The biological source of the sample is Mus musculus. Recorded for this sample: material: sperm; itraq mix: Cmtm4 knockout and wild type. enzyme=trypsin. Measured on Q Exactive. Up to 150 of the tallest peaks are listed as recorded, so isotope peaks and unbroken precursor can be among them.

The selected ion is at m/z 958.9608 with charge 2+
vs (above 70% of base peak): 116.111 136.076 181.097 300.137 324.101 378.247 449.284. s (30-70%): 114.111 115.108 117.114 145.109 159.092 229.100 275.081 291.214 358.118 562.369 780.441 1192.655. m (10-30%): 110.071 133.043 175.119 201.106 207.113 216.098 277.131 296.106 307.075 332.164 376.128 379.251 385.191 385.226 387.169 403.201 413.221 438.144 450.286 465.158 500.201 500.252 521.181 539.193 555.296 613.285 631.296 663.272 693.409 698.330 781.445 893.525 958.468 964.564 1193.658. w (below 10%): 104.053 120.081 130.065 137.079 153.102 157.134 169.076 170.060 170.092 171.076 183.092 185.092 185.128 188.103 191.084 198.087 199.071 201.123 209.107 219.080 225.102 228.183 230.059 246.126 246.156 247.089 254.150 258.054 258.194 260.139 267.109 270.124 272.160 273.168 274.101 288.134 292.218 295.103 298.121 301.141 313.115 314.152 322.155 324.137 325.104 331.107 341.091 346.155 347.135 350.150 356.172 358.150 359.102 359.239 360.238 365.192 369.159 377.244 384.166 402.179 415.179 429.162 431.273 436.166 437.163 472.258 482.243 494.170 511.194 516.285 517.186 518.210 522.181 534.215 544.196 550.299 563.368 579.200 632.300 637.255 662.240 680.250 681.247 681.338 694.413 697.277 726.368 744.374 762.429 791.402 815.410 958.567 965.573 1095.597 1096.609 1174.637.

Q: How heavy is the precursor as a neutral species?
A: In daltons, 1915.907, from (m/z − 1.00728) × 2.

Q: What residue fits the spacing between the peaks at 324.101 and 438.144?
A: A difference of 114.043 is observed; it matches asparagine (N), residue mass 114.043.

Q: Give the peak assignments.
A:
291.214	y1+ +K(itraq4)
378.247	y2+ +S
449.284	y3+ +A
562.369	y4+ +L
693.409	y5+ +M
780.441	y6+ +S
893.525	y7+ +I
964.564	y8+ +A
1095.597	y9+ +M
1192.655	y10+ +P
324.101	b2+ +YC(cam)
438.144	b3+ +N
539.193	b4+ +T
360.238	y2-H2O+
431.273	y3-H2O+
762.429	y6-H2O+
1174.637	y10-H2O+
521.181	b4-H2O+
296.106	a2+
511.194	a4+
157.134	internal AI-CO
185.128	internal AI
188.103	internal NT-CO
191.084	internal SM-CO
198.087	internal NT-H2O
201.106	internal PM-CO
201.123	internal IS
216.098	internal NT
219.080	internal SM
229.100	internal PM
254.150	internal AIS-H2O
260.139	internal TW-CO
270.124	internal TW-H2O
272.160	internal AIS
275.081	internal C(cam)N
288.134	internal TW
300.137	internal PMA
314.152	internal ISM-H2O
332.164	internal ISM
358.118	internal C(cam)NT-H2O
376.128	internal C(cam)NT
384.166	internal NTW-H2O
402.179	internal NTW
403.201	internal MAIS
413.221	internal PMAI
415.179	internal WPM
500.252	internal PMAIS
631.296	internal PMAISM
104.053	immonium M
133.043	immonium C(cam)
136.076	immonium Y
159.092	immonium W
145.109	tag ion
114.111	tag reporter
115.108	tag reporter
116.111	tag reporter
117.114	tag reporter
137.079	immonium Y 13C
292.218	y1+ 13C
301.141	internal PMA 13C
325.104	b2+ 13C
379.251	y2+ 13C
450.286	y3+ 13C
522.181	b4-H2O+ 13C
563.368	y4+ 13C
632.300	internal PMAISM 13C
694.413	y5+ 13C
781.445	y6+ 13C
965.573	y8+ 13C
1096.609	y9+ 13C
1193.658	y10+ 13C

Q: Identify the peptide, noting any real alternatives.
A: YC(cam)NTWPMAISMLASK(itraq4)
Confidence: 0.99

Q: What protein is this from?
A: Sorbitol dehydrogenase (Sord, Q64442), residues 300 to 314.

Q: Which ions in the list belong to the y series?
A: y1, y2, y3, y4, y5, y6, y7, y8, y9 and y10.

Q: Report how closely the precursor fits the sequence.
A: The theoretical m/z is 958.9631, which gives an error of -2.4 ppm.

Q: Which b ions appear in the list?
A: b2, b3 and b4.